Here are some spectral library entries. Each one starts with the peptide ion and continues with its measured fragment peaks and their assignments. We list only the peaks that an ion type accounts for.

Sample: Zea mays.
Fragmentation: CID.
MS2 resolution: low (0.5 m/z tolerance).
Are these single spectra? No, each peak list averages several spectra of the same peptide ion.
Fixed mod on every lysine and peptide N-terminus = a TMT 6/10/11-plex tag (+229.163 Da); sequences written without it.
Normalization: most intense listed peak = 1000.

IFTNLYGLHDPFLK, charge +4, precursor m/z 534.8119
245.39 26 <y2²⁺>
376.32 440 <y1>
377.38 47 <y1 13C>
440.46 92 <y9³⁺>
489.42 178 <y2>
491.31 80 <b6²⁺>
576.59 20 <b8²⁺>
578.57 592 <y8²⁺>
659.89 515 <y9²⁺>
702.43 59 <b10²⁺>
705.38 266 <b4>
706.50 55 <b4 13C>
751.10 182 <b11²⁺>
818.54 167 <b5>
819.62 38 <b5 13C>
824.69 1000 <b12²⁺>
Reliability: 0.99

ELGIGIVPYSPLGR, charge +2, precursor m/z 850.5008
359.22 173 <b1>
442.38 93 <y4>
444.68 105 <y8²⁺>
472.37 110 <b2>
529.49 567 <y5 or b3>
614.27 163 <a4>
642.56 324 <b4>
699.42 622 <b5>
700.49 98 <b5 13C>
784.55 166 <a6>
789.41 928 <y7>
790.44 250 <y7 13C>
812.39 1000 <b6>
813.46 98 <b6 13C>
888.57 323 <y8>
911.41 451 <b7>
1001.55 106 <y9>
1008.68 87 <b8>
1058.55 560 <y10>
1059.70 141 <y10 13C>
1171.71 132 <y11 or b9>
1228.75 260 <y12>
1229.80 138 <y12 13C>
1341.76 261 <y13>
1342.88 224 <y13 13C>
Reliability: 0.99

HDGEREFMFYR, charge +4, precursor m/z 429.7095
184.24 77 <b1²⁺>
241.72 57 <b2²⁺>
318.57 123 <b6³⁺>
338.21 256 <y2>
367.37 255 <b1>
477.26 158 <b6²⁺>
482.44 39 <b2>
485.25 604 <y3>
486.31 100 <y3 13C>
542.01 208 <b7-H2O²⁺>
550.93 1000 <b7²⁺>
589.60 91 <y8²⁺>
616.29 416 <y4>
618.09 296 <y9²⁺>
675.29 121 <y10²⁺>
Reliability: 0.99

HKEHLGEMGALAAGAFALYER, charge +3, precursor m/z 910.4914
427.60 99 <b3²⁺>
496.12 317 <b4²⁺>
552.31 102 <b5²⁺>
645.66 558 <b7²⁺>
711.08 213 <b8²⁺>
739.44 421 <b9²⁺>
774.97 749 <b10²⁺>
798.45 159 <y6>
831.70 1000 <b11²⁺>
867.06 882 <b12²⁺>
926.56 181 <y8>
931.00 153 <b14²⁺>
966.56 169 <b15²⁺>
997.60 524 <y9>
998.64 169 <y9 13C>
1040.09 100 <b16²⁺>
1068.53 535 <y10>
1069.58 163 <y10 13C>
1075.93 210 <b17²⁺>
1132.26 237 <b18²⁺>
1181.60 193 <y11>
1182.55 140 <y11 13C>
1252.63 96 <y12>
1278.39 221 <b20²⁺>
1309.77 154 <y13>
1310.67 104 <y13 13C>
1440.77 114 <y14>
Reliability: 0.99